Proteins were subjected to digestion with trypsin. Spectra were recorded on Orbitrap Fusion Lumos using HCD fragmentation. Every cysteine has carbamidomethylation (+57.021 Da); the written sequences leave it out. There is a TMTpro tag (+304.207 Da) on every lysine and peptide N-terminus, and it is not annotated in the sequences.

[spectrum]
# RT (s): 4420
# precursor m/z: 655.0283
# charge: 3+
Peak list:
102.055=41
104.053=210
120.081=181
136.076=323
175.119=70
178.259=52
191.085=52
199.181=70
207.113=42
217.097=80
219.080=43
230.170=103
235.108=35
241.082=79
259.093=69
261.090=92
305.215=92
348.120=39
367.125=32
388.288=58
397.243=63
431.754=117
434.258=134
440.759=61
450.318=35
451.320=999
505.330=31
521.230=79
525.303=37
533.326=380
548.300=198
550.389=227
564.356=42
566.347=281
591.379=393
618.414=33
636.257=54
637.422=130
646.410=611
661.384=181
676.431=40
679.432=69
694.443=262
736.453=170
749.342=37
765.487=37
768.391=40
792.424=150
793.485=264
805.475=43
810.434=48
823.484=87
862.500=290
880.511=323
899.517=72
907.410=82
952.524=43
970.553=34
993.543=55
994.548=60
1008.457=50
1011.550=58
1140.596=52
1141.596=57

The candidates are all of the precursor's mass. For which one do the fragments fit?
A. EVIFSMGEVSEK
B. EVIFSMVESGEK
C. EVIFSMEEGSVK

C

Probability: 0.99
Fragment matches: 451.320 y1, 550.389 y2, 637.422 y3, 694.443 y4, 823.484 y5, 952.524 y6, 434.258 b1, 533.326 b2, 646.410 b3, 793.485 b4, 880.511 b5, 1011.550 b6, 1140.596 b7, 676.431 y4-H2O, 805.475 y5-H2O, 862.500 b5-H2O, 993.543 b6-H2O, 505.330 a2, 618.414 a3, 765.487 a4, 191.085 int. SM-CO, 207.113 int. FS-CO, 217.097 int. FS-H2O, 219.080 int. SM, 235.108 int. FS, 241.082 int. EE-H2O, 259.093 int. EE, 261.090 int. ME, 348.120 int. SME, 102.055 imm. E, 104.053 imm. M, 120.081 imm. F, 305.215 tag ion, 994.548 b6-H2O M+1, 1141.596 b7 M+1